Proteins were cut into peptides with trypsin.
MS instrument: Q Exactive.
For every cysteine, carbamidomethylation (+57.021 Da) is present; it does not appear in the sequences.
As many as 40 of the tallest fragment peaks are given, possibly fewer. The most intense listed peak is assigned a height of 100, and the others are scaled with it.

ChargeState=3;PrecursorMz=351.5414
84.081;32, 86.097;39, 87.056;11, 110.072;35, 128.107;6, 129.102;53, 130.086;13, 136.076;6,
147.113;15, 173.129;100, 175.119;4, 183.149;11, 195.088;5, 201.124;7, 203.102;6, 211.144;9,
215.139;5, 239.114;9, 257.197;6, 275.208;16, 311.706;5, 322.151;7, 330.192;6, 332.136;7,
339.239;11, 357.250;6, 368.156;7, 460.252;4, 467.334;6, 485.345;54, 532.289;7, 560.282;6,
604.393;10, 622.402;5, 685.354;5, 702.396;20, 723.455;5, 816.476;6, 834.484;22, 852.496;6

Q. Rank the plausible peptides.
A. SLETHPIKK
Confidence: near certain
Other contenders: none in contention

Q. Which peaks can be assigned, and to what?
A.
* 173.129 = a2
* 485.345 = y4
* 129.102 = y1-18
* 86.097 = imm. L/I
* 110.072 = imm. H
* 84.081 = imm. K-17
* 834.484 = y7-18
* 275.208 = y2
* 147.113 = y1
* 130.086 = y1-17
* 339.239 = PIK internal
* 183.149 = PI-28 internal
* 211.144 = PI internal
* 239.114 = TH internal
* 201.124 = b2
* 368.156 = ETH internal
* 852.496 = y7
* 257.197 = y2-18
* 467.334 = y4-18
* 622.402 = y5
* 311.706 = y5^2
* 723.455 = y6

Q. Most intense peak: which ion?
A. The ion at m/z 173.129 is a2, corresponding to the first 2 residues (SL), charge 1+, minus CO.

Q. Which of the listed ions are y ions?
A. y1, y2, y4, y5, y6 and y7.

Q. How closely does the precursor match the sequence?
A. Theory gives m/z 351.5415; the error is then -0.2 ppm.

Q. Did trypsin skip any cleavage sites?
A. Number missed: 1, directly after K8.